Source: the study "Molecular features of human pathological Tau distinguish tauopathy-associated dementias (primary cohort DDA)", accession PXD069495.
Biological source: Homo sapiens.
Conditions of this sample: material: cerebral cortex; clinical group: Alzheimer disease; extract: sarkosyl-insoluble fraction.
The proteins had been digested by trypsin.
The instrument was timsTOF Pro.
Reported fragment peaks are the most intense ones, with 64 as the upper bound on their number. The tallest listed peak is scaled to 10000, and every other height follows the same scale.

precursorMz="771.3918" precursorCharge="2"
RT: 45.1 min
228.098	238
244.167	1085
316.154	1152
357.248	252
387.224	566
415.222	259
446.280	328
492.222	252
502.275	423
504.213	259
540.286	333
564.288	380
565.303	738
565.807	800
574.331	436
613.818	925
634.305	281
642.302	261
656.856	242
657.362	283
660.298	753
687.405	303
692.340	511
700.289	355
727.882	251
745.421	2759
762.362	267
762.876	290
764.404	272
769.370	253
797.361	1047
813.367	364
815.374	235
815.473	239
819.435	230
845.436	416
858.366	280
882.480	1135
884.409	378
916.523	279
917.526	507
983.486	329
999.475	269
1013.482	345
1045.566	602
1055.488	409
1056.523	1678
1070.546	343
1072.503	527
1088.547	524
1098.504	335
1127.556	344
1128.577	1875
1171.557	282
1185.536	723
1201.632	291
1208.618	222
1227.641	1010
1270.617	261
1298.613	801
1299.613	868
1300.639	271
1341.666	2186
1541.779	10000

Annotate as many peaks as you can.
244.167: y(2) +PK
357.248: y(3) +L
745.421: y(7)
882.480: y(8) +H
1056.523: y(9) +C(pam)
1127.556: y(10) +A
564.288: y(10)++
613.818: y(11)++ +V
1341.666: y(12) +D
727.882: y(13)++ +I
316.154: b(3) +SID
415.222: b(4) +V
660.298: b(6) +AC(pam)
797.361: b(7) +H
1185.536: b(11)
1298.613: b(12) +L
574.331: y(5)-NH3
642.302: b(6)-H2O
387.224: a(4)
769.370: a(7)
1270.617: a(12)
762.876: parent-NH3++
1541.779: parent
1299.613: b(12) isotope

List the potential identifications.
SIDVAC(pam)HPGYALPK - confident, 99%

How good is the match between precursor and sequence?
A theoretical m/z of 771.3927 puts the error at -1.1 ppm.

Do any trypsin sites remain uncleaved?
None.